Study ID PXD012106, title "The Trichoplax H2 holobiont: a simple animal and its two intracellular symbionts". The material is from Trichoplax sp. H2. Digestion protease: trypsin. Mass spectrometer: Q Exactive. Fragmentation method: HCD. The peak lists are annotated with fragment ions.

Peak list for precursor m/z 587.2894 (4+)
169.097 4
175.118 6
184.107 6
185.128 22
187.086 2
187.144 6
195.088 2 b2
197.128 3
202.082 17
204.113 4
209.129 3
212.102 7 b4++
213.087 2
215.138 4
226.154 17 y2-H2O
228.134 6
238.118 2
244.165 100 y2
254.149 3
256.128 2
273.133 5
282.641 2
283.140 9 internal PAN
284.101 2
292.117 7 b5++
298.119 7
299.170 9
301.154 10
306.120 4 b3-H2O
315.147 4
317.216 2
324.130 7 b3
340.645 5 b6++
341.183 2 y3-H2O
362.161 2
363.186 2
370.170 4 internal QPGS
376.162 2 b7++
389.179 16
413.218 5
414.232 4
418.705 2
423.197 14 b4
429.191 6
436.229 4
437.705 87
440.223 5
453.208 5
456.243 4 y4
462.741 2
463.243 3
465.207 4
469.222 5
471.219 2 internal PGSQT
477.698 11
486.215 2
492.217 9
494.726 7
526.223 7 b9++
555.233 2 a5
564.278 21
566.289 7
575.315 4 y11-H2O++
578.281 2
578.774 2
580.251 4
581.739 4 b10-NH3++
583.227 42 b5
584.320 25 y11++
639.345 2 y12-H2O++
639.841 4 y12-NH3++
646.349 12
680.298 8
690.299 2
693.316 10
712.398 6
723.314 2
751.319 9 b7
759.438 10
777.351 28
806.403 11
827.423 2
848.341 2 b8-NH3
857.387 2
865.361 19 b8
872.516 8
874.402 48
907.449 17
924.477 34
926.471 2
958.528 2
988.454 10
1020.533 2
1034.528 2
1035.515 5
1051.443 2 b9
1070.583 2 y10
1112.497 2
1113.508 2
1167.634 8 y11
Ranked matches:
1. HGEVC(+57.02)PANWQPGSQTIKPDPK | 99%
Mods: carbamidomethylation on C5
Calculated monoisotopic mass: 2345.1223 Da
Explained intensity: 35%
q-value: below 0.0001
Protein match: thioredoxin-dependent peroxiredoxin (TRIADDRAFT_37495, B3RUE8)
Position in protein: 217-237
Observed mass: 2345.128 Da
Order not fixed by the main ion series: H1-G2, G12-K17, P18-D19, P20-K21
Likely co-fragmented peptide: ALNPPDEFNR, charge 2, m/z 586.79; its peaks: y1 175.12, b2 185.13, b3 299.17, y3 436.23, y5 680.30, y6 777.35, y7 874.40